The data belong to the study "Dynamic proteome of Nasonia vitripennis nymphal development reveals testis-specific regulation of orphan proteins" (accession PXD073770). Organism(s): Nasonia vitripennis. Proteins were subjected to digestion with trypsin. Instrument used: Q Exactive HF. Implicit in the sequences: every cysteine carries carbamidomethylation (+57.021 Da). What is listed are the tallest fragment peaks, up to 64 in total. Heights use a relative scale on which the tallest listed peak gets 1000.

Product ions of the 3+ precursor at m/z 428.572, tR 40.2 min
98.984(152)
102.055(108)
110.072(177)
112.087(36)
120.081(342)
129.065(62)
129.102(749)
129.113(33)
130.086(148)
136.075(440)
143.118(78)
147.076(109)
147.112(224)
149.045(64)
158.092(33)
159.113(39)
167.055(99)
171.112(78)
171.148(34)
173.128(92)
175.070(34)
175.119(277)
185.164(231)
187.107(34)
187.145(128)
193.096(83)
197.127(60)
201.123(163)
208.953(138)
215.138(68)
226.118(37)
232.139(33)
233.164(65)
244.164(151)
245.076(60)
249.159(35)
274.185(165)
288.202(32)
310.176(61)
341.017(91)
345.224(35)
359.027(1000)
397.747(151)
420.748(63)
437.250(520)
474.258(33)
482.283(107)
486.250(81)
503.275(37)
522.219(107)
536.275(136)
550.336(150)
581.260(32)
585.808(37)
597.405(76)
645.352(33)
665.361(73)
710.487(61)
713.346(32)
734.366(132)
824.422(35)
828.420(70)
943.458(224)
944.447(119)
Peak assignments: y1 +R 175.119; y2 +V 274.185; y3 +Y 437.250; y4 +I 550.336; y5 +D 665.361; y6 +Y 828.420; y7 +D 943.458; y8++ +K 536.275; y9++ +V 585.808; b5++ 310.176; b6 +D 734.366; y1-NH3 158.092; a2 185.164; int(KDYD) 522.219; imm(R-NH3) 112.087; imm(R) 129.113; imm(Y) 136.075
Plausible peptides:
- IVKDYDIYVR 0.99
Mods: none | Molecular formula: C60H94N14O17 | Share of listed intensity explained: 32% | Bonds covered: 9 of 9